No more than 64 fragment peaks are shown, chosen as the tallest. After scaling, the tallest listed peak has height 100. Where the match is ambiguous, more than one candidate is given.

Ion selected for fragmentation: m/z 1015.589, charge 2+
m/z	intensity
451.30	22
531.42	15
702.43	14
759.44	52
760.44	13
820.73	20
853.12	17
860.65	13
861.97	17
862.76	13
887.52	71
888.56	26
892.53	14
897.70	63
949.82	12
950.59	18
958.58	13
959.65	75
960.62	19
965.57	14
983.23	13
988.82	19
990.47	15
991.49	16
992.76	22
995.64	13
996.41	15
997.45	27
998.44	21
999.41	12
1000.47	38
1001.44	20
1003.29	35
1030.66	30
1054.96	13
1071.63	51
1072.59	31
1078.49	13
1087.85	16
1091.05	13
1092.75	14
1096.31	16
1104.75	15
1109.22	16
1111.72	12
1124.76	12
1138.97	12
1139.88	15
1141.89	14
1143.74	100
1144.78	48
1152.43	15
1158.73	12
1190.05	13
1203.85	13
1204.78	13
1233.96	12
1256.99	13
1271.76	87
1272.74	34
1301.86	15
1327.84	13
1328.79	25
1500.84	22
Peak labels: 702.43 (y7), 759.44 (y8), 887.52 (y9), 1000.47 (y10), 1071.63 (y11), 860.65 (b5), 959.65 (b6), 1030.66 (b7), 1143.74 (b8), 1271.76 (b9), 1328.79 (b10), 760.44 (y8 13C), 888.56 (y9 13C), 960.62 (b6 13C), 1001.44 (y10 13C), 1072.59 (y11 13C), 1144.78 (b8 13C), 1272.74 (b9 13C)
Hits:
#1 (tmtpro)-IEIEAVAIQGPLTTASL (90%)
Modifications: a TMTpro tag on the N-terminus; Formula: C85[13C]7H157N19[15N]2O29; Backbone bonds with an ion: 6 of 16; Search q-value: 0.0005; Source protein: 2-iminobutanoate/2-iminopropanoate deaminase (RIDA, P52758)

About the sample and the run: The analysed material came from Homo sapiens. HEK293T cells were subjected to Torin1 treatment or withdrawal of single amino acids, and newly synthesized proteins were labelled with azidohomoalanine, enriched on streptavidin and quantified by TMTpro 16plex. Conditions of this sample: strain: HEK293T; material: cultured cells; extract: AHA-labelled newly synthesized proteins, streptavidin enrichment. Cleavage enzyme: trypsin. For these measurements the instrument was Orbitrap Fusion Lumos and fragmentation was done by CID. Low-resolution MS/MS; allow 0.5 m/z on fragment masses.